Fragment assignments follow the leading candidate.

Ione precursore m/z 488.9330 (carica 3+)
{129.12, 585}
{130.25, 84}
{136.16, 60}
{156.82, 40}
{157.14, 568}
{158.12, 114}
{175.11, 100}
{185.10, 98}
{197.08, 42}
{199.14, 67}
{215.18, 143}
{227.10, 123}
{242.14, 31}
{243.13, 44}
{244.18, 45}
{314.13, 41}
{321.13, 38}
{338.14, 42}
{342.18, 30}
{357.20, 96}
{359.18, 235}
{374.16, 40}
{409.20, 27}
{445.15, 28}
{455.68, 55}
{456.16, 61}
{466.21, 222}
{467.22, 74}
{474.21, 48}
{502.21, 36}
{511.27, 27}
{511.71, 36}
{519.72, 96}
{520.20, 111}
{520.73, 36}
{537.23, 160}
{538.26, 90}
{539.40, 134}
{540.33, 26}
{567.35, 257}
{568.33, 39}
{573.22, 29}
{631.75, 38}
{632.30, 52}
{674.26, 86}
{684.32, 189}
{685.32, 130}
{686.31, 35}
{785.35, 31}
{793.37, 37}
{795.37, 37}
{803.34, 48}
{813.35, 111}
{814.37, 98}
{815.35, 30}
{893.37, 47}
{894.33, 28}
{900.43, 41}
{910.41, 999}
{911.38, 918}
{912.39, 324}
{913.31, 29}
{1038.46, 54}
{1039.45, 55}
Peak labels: 175.11 -> y1, 338.14 -> y2, 466.21 -> y4, 537.23 -> y5, 684.32 -> y6, 813.35 -> y7, 910.41 -> y8, 185.10 -> b2, 314.13 -> b3, 321.13 -> y2-NH3, 795.37 -> y7-H2O, 893.37 -> y8-NH3, 567.35 -> y10-H2O²⁺, 157.14 -> a2, 519.72 -> y9²⁺ or b10-H2O²⁺, 136.16 -> Y immonium, 467.22 -> y4 M+1, 894.33 -> y8-NH3 M+1
Leading candidate: AIEIKPEFAGAYR
Confidence in the match: 0.99
Other possibilities: none found
Formula: C68H105N17O19 | Theoretical neutral mass: 1463.7773 Da | Share of listed intensity explained: 41% | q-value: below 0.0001 | Protein's organism: Trichodesmium erythraeum | Precursor neutral mass: 1463.777 Da

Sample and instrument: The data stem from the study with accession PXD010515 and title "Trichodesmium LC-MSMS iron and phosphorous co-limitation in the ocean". Sampled organism(s): Trichodesmium erythraeum IMS101. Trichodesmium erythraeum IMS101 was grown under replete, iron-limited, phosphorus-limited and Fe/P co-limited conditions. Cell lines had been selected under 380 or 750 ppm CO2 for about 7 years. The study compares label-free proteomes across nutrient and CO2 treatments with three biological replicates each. Conditions of this sample: strain: IMS101. Cleaved with trypsin. Instrument | Orbitrap Fusion. Expect fragment mass errors of up to 0.5 m/z.